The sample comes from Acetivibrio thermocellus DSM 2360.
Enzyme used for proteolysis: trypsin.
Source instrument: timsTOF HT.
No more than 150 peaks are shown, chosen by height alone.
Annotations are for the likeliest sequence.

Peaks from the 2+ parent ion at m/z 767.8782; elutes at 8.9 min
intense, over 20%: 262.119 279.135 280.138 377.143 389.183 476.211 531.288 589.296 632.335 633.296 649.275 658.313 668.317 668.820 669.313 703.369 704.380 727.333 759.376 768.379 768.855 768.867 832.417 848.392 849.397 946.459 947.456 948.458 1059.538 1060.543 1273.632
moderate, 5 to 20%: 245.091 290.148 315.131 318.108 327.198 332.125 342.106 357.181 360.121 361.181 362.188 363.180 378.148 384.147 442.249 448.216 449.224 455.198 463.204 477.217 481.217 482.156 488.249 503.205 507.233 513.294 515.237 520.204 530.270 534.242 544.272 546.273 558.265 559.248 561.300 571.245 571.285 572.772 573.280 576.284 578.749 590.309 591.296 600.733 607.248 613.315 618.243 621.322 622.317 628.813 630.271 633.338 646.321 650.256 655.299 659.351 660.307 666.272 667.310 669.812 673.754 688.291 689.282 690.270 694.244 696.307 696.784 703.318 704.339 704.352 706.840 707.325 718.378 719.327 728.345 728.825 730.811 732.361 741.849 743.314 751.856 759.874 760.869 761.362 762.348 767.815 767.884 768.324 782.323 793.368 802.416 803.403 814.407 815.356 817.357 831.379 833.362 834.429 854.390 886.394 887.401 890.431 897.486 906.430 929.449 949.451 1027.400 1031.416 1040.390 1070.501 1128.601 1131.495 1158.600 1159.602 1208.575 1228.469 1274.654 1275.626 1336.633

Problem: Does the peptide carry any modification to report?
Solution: No, nothing to report.

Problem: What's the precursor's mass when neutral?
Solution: The calculation (m/z − 1.00728) × 2 returns 1533.742 Da.

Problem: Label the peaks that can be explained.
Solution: b2-17 at 245.091 | b2 at 262.119 | y2 at 290.148 | int(NEA) at 315.131 | b3-17 at 360.121 | y3 at 361.181 | b3 at 377.143 | b3 iso1 at 378.148 | a4 at 448.216 | b4 at 476.211 | b4 iso1 at 477.217 | y10^2+ at 530.270 | y5 at 531.288 | a5 at 561.300 | b5-18 at 571.285 | b5 at 589.296 | y12-17^2+ at 628.813 | y6 at 632.335 | y6 iso1 at 633.338 | y7 at 703.369 | parent-17^2+ at 759.376 | parent-17^2+ iso1 at 759.874 | y8-18 at 814.407 | b7-17 at 815.356 | y8 at 832.417 | b8-17 at 886.394 | b8-17 iso1 at 887.401 | y9 at 946.459 | y9 iso1 at 947.456 | y9 iso2 at 948.458 | y10 at 1059.538 | y10 iso1 at 1060.543 | y11 at 1158.600 | y11 iso1 at 1159.602 | y12 at 1273.632

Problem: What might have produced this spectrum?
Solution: NFDVLNEATGLADR
Posterior probability: 99%